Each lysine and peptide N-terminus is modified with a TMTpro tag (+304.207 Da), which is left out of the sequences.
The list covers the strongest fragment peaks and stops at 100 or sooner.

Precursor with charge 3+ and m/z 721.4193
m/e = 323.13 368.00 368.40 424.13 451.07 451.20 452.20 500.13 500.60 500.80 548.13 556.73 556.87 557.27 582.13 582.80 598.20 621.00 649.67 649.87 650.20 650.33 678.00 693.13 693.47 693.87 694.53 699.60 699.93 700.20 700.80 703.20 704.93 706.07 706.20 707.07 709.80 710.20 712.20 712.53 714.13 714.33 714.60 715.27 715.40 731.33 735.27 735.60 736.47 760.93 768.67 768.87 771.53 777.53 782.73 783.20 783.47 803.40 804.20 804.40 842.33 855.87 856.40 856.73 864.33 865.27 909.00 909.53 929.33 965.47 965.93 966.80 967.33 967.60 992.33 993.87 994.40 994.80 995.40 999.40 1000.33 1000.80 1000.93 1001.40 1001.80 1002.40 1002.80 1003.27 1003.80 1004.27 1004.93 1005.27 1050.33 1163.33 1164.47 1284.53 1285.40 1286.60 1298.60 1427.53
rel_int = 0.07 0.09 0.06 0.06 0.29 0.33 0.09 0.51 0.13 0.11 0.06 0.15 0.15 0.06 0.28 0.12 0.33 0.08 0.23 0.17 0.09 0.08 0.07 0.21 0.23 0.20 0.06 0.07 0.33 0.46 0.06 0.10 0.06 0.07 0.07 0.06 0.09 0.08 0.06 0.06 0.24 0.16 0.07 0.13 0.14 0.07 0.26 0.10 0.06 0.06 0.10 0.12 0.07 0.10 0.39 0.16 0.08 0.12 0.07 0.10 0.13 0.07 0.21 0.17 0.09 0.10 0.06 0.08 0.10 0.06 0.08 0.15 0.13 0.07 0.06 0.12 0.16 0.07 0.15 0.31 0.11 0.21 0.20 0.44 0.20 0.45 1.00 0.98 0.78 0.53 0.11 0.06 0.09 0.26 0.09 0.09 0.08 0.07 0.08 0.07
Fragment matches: 451.20 (y1), 598.20 (y2), 735.27 (y3), 864.33 (y4), 1050.33 (y6), 1163.33 (y7), 582.13 (y7^2+), 855.87 (y9^2+), 999.40 (b3), 500.13 (b3^2+), 556.87 (b4^2+), 1298.60 (b6), 649.67 (b6^2+), 1427.53 (b7), 714.13 (b7^2+), 782.73 (b8^2+), 424.13 (a1), 856.40 (a2 or b9^2+), 1000.33 (b3 isotope), 1164.47 (y7 isotope)
Call: FKDLGEEHFK, probability 0.99
Calculated mass: 2161.2353 Da | Mass error: +0.3 ppm | Bonds covered: 7 of 9 | Species: Bos taurus

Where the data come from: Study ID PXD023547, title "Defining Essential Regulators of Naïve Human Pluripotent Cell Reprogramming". The sample derives from Homo sapiens. Dual cross-linking (DSG, formaldehyde), feeder depletion, nuclear chromatin sonication, anti-PCGF3+5 immunoprecipitation, on-bead trypsin digestion, TMT 16-plex labelling (qPLEX-RIME), Orbitrap Fusion Lumos LC-MS/MS; processed in Proteome Discoverer. Recorded for this sample: material: pluripotent stem cell chromatin; extract: anti-PCGF3+5 chromatin immunoprecipitation (RIME). Digestion protease: trypsin. Note that the data were acquired on Orbitrap Fusion Lumos with CID fragmentation. MS2 resolution: low (0.5 m/z tolerance).